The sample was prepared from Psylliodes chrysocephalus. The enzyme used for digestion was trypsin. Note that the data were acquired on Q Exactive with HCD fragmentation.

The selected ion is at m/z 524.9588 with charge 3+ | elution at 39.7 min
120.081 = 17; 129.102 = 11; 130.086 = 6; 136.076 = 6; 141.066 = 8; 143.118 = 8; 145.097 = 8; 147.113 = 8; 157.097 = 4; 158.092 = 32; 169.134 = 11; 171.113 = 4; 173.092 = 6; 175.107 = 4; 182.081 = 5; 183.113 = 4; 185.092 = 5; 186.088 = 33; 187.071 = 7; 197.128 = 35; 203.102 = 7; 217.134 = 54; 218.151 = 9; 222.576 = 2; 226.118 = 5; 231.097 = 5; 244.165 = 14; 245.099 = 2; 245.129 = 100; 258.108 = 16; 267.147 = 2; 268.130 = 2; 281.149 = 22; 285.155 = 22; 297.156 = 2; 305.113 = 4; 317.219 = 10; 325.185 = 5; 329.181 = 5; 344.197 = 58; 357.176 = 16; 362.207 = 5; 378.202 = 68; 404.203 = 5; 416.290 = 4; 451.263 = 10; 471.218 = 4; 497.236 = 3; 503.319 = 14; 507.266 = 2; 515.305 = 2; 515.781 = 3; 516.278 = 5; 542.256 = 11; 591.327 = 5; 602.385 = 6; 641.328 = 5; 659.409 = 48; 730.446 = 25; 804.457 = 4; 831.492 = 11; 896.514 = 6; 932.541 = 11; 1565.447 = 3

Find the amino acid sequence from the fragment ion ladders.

The precursor appears at m/z 524.9588 with charge 3+; its neutral mass is 1571.855 Da.

From the C-terminus, the y series, with water plus one proton (19.018) as its origin:
y1 147.113: +128.095 = K
y2 218.151: +71.038 = A
y3 317.219: +99.068 = V
y4 416.290: +99.071 = V
y5 503.319: +87.029 = S
y6 602.385: +99.066 = V
y7 659.409: +57.024 = G
y8 730.446: +71.037 = A
y9 831.492: +101.046 = T
y10 932.541: +101.049 = T
Final y -> MH+: 640.32 = residues not identified by this step

b ions read from the N-terminal end; the starting point is a proton (1.007):
b2 186.088: +185.081 = a mass that would fit A + N, or G + Q
b3 285.155: +99.067 = V
b? 471.218: +186.063 = a mass that would fit W, or A + D, or E + G
b? 542.256: +71.038 = A
b? 641.328: +99.072 = V

Together the steps give {185.081}V{186.063}AVTTAGVSVVAK, with each open stretch written as its mass.

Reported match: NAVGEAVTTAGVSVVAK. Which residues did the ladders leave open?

185.081: NA, 185.080 by calculation
186.063: GE, 186.064 by calculation
Total: 1571.852 Da calculated, 1571.855 Da from the precursor.

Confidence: 99%
Ion assignments: 129.102: y1-H2O, 130.086: y1-NH3, 147.113: y1, 158.092: a2, 186.088: b2, 218.151: y2, 258.108: int. GEA, 267.147: b3-H2O, 268.130: b3-NH3, 285.155: b3, 317.219: y3, 329.181: int. TAGV, 357.176: int. AVGE, 416.290: y4, 471.218: b5, 503.319: y5, 542.256: b6, 602.385: y6, 641.328: b7, 659.409: y7, 730.446: y8, 831.492: y9, 932.541: y10